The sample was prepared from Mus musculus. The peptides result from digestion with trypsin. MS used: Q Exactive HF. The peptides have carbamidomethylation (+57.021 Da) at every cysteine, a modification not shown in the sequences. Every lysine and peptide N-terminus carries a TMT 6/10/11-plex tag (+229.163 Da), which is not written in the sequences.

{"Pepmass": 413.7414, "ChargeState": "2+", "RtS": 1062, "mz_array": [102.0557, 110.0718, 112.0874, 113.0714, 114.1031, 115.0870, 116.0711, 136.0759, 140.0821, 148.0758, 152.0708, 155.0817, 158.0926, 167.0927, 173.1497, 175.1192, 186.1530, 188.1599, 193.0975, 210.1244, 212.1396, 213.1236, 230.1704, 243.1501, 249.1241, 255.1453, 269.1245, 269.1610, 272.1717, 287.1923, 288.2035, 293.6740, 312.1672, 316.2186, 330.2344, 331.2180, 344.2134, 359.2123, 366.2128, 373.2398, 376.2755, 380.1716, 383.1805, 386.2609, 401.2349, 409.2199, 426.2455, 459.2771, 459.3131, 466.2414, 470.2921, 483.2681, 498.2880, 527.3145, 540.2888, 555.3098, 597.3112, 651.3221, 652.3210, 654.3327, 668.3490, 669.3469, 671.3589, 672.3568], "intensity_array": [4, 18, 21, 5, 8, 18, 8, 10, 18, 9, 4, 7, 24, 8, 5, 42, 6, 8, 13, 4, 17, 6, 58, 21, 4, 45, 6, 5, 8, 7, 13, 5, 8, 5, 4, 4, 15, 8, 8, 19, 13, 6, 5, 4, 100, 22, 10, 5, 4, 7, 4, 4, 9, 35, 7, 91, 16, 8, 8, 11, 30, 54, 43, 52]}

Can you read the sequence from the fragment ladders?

Precursor m/z 413.7414, charge 2+, neutral mass 825.468 Da.

Starting from water plus a proton (19.018), the y series reads from the C-terminus:
y1 175.1192: +156.1014 = R
y2 272.1717: +97.0525 = P
y4 426.2455: +154.0738 = maybe G + P; order not shown
y5 483.2681: +57.0226 = G
y6 540.2888: +57.0207 = G
The whole peptide (MH+) lies 286.19 above the last y ion, matching G with the terminal +229.16

We read the b series from the N-terminus, starting from a proton (1.007):
b1 287.1923: +286.1850 = G with the terminal +229.16
b2 344.2134: +57.0211 = G
b3 401.2349: +57.0215 = G
b4 498.2880: +97.0531 = P
b5 555.3098: +57.0218 = G
Taking water and the last b ion from MH+ leaves 253.16 = maybe P + R; order not shown

Match: GGGPGPR, calculated mass 825.466 Da.

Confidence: 0.99
Marked peaks: y1 175.1192, y2 272.1717, y4 426.2455, y5 483.2681, y6 540.2888, b1 287.1923, b2 344.2134, b3 401.2349, b4 498.2880, b5 555.3098, y1-NH3 158.0926, y2-NH3 255.1453, y3-NH3 312.1672, y4-NH3 409.2199, y5-NH3 466.2414, a2 316.2186, a3 373.2398, a4 470.2921, a5 527.3145, int(GP) 155.0817, int(GGPG) 269.1245, Imm-R-NH3 112.0874, intact tag 230.1704